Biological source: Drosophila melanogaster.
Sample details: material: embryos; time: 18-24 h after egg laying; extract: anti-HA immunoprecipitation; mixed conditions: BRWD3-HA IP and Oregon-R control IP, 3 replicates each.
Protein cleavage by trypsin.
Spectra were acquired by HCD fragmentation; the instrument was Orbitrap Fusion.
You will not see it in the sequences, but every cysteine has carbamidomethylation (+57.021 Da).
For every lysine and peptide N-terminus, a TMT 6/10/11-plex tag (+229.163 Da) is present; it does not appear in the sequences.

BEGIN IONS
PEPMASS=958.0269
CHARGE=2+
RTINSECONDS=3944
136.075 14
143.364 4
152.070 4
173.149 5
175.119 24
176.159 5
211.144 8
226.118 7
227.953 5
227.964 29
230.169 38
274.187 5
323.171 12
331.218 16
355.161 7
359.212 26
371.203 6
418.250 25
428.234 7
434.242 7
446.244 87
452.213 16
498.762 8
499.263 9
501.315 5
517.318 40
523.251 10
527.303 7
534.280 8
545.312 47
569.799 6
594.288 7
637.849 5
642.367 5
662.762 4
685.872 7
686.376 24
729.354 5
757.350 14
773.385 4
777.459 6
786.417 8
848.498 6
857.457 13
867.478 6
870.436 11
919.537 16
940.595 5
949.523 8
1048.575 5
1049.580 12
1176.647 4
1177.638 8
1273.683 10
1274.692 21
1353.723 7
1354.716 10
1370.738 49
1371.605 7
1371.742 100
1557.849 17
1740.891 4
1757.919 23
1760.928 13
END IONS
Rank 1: ESVPPQEAAYIINVR
Conf.: very strong, 99%
Mods: only the fixed ones
Formula: C83[13C]4H140N21[15N]O26
Calculated mass: 1914.0414 Da
Precursor error: -1.1 ppm
Bond coverage: 12 of 14
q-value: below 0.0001
Source protein: Fasciclin-3 (Fas3, P15278)
Position in protein: 220-234
Taxon: Drosophila melanogaster
Precursor neutral mass: 1914.039 Da
Matched peaks:
| m/z | ion |
|---|---|
| 175.119 | y1 |
| 274.187 | y2 |
| 501.315 | y4 |
| 777.459 | y6 |
| 848.498 | y7 |
| 919.537 | y8 |
| 1048.575 | y9 |
| 1176.647 | y10 |
| 1273.683 | y11 |
| 1370.738 | y12 |
| 685.872 | y12²⁺ |
| 359.212 | b1 |
| 446.244 | b2 |
| 545.312 | b3 |
| 642.367 | b4 |
| 867.478 | b6 |
| 371.203 | y3-NH3 |
| 1353.723 | y12-NH3 |
| 428.234 | b2-H2O |
| 527.303 | b3-H2O |
| 331.218 | a1 |
| 418.250 | a2 |
| 517.318 | a3 |
| 949.523 | p-NH3²⁺ |
| 226.118 | int PQ |
| 323.171 | int PPQ |
| 355.161 | int PQE |
| 452.213 | int PPQE |
| 523.251 | int PPQEA |
| 594.288 | int PPQEAA |
| 136.075 | immonium Y |
| 230.169 | tag ion |
| 1354.716 | y12-NH3 13C |